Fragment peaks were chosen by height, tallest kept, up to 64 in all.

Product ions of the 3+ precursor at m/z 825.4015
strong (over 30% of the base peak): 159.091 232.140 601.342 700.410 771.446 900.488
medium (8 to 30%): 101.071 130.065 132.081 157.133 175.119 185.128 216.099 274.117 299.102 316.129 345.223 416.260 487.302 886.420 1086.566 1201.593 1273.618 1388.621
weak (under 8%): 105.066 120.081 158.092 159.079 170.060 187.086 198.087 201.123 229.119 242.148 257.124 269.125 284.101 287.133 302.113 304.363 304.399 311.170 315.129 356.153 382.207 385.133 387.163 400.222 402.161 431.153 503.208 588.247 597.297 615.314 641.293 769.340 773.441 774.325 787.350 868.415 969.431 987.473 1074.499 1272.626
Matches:
1. AIGSASGAN[Deamidated]GVTSQADWEAVNAALGR: 98%
Calculated mass: 2473.1833 Da | Precursor error: -0.3 ppm | Cleavages seen: 20 of 25 | From protein: Peridinin-chlorophyll a-binding protein (PCP, A0A2U8YM09) | Location: 122-147 | Neutral mass: 2473.183 Da
Annotated peaks: 101.07 (imm Q) | 157.13 (a2) | 158.09 (y1-NH3) | 159.09 (imm W) | 175.12 (y1) | 185.13 (b2) | 198.09 (internal SQ-H2O) | 201.12 (internal VT) | 216.10 (internal SQ) | 232.14 (y2) | 242.15 (b3) | 257.12 (internal NAA) | 269.13 (internal SQA-H2O) | 274.12 (internal DW-CO) | 287.13 (internal SQA) | 302.11 (internal DW) | 311.17 (b4-H2O) | 315.13 (internal QAD) | 316.13 (internal WE) | 345.22 (y3) | 382.21 (b5-H2O) | 387.16 (internal WEA) | 400.22 (b5) | 402.16 (internal SQAD) | 416.26 (y4) | 431.15 (internal DWE) | 487.30 (y5) | 597.30 (b8-H2O) | 601.34 (y6) | 615.31 (b8) | 700.41 (y7) | 769.34 (b10-H2O) | 771.45 (y8) | 787.35 (b10) | 868.42 (b11-H2O) | 886.42 (b11) | 900.49 (y9) | 987.47 (b12) | 1074.50 (b13) | 1086.57 (y10) | 1201.59 (y11) | 1272.63 (y12) | 1273.62 (b15) | 1388.62 (b16)

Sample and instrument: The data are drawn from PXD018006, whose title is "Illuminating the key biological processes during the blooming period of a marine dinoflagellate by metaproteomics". This sample is of Prorocentrum donghaiense origin. The sample: material: cells (field phytoplankton); setting: coastal sea, dinoflagellate bloom area; extract: tryptic peptides, high-pH reversed-phase fraction. Peptides were generated by digestion with trypsin. Which instrument and fragmentation? Q Exactive HF and HCD.